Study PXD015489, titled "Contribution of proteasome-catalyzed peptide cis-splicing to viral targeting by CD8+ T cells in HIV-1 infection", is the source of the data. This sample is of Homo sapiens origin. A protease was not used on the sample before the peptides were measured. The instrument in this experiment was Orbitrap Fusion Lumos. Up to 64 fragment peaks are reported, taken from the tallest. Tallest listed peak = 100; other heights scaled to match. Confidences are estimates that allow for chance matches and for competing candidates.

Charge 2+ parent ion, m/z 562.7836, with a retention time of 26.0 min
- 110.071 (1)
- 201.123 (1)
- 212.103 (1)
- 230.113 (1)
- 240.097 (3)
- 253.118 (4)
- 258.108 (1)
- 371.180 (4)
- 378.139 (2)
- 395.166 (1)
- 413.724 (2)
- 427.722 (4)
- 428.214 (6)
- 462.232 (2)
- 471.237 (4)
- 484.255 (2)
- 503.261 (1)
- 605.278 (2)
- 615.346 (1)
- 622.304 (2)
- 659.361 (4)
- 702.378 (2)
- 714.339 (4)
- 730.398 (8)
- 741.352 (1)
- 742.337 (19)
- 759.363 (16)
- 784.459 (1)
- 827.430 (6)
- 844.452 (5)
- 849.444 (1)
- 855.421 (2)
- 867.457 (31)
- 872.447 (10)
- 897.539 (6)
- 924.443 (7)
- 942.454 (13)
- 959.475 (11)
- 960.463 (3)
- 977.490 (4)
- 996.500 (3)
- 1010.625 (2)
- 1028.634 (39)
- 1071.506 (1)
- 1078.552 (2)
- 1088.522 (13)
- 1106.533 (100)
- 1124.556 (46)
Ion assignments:
* 253.118 = y2 +SF
* 503.261 = y4 +HI
* 659.361 = y5 +R
* 730.398 = y6 +A
* 867.457 = y7 +H
* 996.500 = y8 +E
* 258.108 = b2 +QE
* 395.166 = b3 +H
* 622.304 = b5 +AR
* 759.363 = b6 +H
* 872.447 = b7 +I
* 959.475 = b8 +S
* 849.444 = y7-18
* 240.097 = b2-18
* 378.139 = b3-17
* 605.278 = b5-17
* 741.352 = b6-18
* 742.337 = b6-17
* 371.180 = b6-18^2
* 855.421 = b7-17
* 427.722 = b7-18^2
* 428.214 = b7-17^2
* 942.454 = b8-17
* 471.237 = b8-18^2
* 230.113 = a2
* 844.452 = a7
* 1124.556 = prec
* 110.071 = immonium H
Interpretation: QEHARHISF (almost certain)
Precursor error: +0.3 ppm
Matched intensity: 52%
Bonds covered: 8 of 8
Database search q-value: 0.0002
Protein: Disks large-associated protein 5 (DLGAP5, Q15398)
Protein positions: 823-831
Organism: Homo sapiens
Precursor neutral mass: 1123.553 Da